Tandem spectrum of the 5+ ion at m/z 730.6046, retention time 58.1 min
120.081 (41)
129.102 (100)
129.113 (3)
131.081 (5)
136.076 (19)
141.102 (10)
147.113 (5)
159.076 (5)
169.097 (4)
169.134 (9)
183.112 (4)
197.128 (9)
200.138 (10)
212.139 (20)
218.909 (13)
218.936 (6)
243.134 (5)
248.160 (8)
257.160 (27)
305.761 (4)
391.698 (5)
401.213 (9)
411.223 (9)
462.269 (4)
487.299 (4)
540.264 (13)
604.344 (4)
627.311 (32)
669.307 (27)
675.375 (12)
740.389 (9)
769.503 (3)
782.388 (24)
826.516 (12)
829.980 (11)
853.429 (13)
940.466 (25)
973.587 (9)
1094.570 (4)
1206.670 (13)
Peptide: none found

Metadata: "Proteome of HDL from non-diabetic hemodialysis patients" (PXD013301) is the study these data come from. Taxon: Homo sapiens. Conditions of this sample: material: HDL from plasma; clinical group: hemodialysis, non-diabetic. The sample was digested using trypsin. Measured on Q Exactive.